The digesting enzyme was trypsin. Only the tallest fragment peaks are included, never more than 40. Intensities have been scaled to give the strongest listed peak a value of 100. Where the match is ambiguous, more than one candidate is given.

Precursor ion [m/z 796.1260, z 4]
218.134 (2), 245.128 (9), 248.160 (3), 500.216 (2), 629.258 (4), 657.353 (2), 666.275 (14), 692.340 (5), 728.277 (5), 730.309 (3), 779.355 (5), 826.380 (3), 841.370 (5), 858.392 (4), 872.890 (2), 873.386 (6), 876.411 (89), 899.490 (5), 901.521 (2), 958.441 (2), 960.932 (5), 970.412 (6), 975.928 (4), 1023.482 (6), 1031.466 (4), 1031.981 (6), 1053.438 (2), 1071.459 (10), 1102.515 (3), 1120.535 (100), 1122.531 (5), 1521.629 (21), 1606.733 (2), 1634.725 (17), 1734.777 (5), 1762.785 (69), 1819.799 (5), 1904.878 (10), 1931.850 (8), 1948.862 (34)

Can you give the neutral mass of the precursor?
First m/z − 1.00728, then × 4: 3180.475 Da.

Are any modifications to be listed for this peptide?
Yes, the peptide is modified: carbamidomethylation on C23.

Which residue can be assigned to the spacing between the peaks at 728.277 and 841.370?
The distance between the peaks is 113.093, which fits the residue mass of leucine or isoleucine (L/I), 113.084.

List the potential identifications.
{"SSETGEHIETPSHEIQWIPFPIC(+57.02)EETK": "99%"}

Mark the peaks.
m/z 1120.535: y9
m/z 876.411: y7
m/z 1762.785: b16
m/z 1948.862: b17
m/z 1521.629: b14
m/z 1634.725: b15
m/z 666.275: y5
m/z 1071.459: b10
m/z 245.128: PF internal
m/z 1931.850: b17-NH3
m/z 873.386: b16-NH3++
m/z 1023.482: y8
m/z 970.412: b9
m/z 728.277: b7
m/z 779.355: y6
m/z 841.370: b8
m/z 692.340: PSHEIQ internal
m/z 629.258: PIC(+57.02)EE internal
m/z 858.392: y7-H2O
m/z 1031.466: b18++
m/z 730.309: PIC(+57.02)EET internal
m/z 1102.515: y9-H2O
m/z 248.160: y2
m/z 500.216: PIC(+57.02)E internal
m/z 872.890: b16-H2O++
m/z 1053.438: b10-H2O
m/z 1606.733: a15